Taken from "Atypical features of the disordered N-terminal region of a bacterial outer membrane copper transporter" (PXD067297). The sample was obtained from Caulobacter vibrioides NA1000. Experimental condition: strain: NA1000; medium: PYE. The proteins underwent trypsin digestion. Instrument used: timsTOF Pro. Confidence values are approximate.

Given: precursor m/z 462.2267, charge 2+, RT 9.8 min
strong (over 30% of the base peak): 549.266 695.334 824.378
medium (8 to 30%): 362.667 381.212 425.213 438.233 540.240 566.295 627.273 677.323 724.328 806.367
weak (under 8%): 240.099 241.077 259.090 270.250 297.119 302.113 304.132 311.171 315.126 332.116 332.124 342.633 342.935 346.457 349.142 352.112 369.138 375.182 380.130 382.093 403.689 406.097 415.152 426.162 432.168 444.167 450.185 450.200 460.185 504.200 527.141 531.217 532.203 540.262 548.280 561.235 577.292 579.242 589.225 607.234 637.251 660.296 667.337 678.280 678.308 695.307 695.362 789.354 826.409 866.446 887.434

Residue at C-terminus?
That is lysine (K).

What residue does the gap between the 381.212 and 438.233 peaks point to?
With a residue mass of 57.021, glycine (G) matches the gap of 57.021.

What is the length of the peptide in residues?
8 residues in total.

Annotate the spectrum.
y3 at 381.212 | y4 at 438.233 | y5 at 566.295 | y6 at 695.334 | y7 at 824.378 | y5-NH3 at 549.266 | y6-H2O at 677.323 | y6-NH3 at 678.308 | y7-H2O at 806.367 | y7-H2O++ at 403.689 | internal EE at 259.090

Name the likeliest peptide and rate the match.
* VEEQGYAK | 99%

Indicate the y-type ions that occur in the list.
y3, y4, y5, y6 and y7.